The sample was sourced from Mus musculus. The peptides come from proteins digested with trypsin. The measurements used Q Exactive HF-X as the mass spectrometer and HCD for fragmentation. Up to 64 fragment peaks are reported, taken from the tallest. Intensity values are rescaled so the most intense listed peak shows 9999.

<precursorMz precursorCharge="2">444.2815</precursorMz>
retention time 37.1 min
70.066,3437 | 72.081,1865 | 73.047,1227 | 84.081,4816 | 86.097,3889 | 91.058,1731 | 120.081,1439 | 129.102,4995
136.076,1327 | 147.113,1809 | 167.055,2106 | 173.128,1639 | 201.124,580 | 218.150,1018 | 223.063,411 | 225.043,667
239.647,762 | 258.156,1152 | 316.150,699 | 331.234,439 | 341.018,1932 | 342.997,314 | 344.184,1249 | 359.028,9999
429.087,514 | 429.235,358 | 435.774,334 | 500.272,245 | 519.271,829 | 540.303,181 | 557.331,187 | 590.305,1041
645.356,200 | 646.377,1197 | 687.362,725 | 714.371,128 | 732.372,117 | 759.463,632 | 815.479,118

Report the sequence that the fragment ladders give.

A precursor at m/z 444.2815 with charge 2+ means a neutral mass of 886.548 Da.

Stepping through the y ions from the C-terminus, beginning from water plus a proton (19.018):
y1 147.113: +128.095 = K
y2 218.150: +71.037 = A
y3 331.234: +113.084 = L/I
y ion 646.377: +315.143 = a stretch that the mass alone does not identify
y ion 759.463: +113.086 = L/I
From the end of the y ladder to the whole peptide (MH+): 128.09 = K

The steps fix KL[315.143 Da]LAK, where a mass stands for residues that they leave open. Each L may be isoleucine.

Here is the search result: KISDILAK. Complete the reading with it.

The gap of 315.143 is SDI, calculated 315.143.
Calculated mass 886.549 Da; observed 886.548 Da.

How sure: firm, 99%
Matched peaks: 129.102 [y1-H2O] | 84.081 [immonium K-NH3] | 86.097 [immonium L/I] | 147.113 [y1] | 646.377 [y6] | 218.150 [y2] | 759.463 [y7] | 201.124 [y2-NH3] | 331.234 [y3] | 557.331 [b5] | 540.303 [b5-NH3]